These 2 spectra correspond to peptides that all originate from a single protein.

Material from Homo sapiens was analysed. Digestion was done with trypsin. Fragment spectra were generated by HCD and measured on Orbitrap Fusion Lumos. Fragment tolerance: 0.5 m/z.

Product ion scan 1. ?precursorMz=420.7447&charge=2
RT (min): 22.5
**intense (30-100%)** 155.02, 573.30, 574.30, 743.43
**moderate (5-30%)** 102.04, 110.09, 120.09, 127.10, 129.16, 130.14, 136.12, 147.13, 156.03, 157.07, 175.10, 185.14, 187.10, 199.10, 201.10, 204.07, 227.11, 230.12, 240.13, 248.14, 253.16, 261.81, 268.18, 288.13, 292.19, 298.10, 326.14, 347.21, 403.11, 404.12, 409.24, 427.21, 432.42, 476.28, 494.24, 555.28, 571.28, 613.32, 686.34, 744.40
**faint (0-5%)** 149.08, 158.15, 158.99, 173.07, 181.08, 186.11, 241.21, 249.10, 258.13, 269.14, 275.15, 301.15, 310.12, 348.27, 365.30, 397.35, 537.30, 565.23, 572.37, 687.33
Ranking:
- PGIPEVTK - 99%
Fragment annotation: 147.13 y1; 248.14 y2; 347.21 y3; 573.30 y5; 686.34 y6; 743.43 y7; 155.02 b2; 268.18 b3; 365.30 b4; 494.24 b5; 129.16 y1-H2O; 555.28 y5-H2O; 127.10 a2; 240.13 a3; 574.30 y5 iso1; 687.33 y6 iso1; 744.40 y7 iso1

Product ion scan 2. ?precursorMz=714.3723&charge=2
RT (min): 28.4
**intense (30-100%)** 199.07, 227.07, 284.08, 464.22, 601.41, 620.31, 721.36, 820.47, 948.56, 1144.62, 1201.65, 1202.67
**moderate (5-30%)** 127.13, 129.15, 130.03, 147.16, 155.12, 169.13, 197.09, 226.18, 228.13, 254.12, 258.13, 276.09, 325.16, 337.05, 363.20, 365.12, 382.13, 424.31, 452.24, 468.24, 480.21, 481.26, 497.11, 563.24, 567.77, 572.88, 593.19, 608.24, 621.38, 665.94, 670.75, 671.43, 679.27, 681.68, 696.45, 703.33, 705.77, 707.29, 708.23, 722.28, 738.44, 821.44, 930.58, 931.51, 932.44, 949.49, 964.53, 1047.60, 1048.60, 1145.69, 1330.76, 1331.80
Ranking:
- PEGPVQVTGVTSEK - 99%
Fragment annotation: 147.16 y1; 276.09 y2; 464.22 y4; 563.24 y5; 620.31 y6; 721.36 y7; 820.47 y8; 948.56 y9; 1047.60 y10; 1144.62 y11; 572.88 y11^2+; 1201.65 y12; 601.41 y12^2+; 1330.76 y13; 665.94 y13^2+; 227.07 b2; 284.08 b3; 480.21 b5; 608.24 b6; 707.29 b7; 964.53 b10; 129.15 y1-H2O; 258.13 y2-H2O; 703.33 y7-H2O; 930.58 y9-H2O; 931.51 y9-NH3; 199.07 a2; 452.24 a5; 363.20 y3 or b4-H2O; 621.38 y6 iso1; 722.28 y7 iso1; 821.44 y8 iso1; 932.44 y9-NH3 iso1; 949.49 y9 iso1; 1048.60 y10 iso1; 1145.69 y11 iso1; 1202.67 y12 iso1; 1331.80 y13 iso1

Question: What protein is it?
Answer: Titin (TTN, Q8WZ42).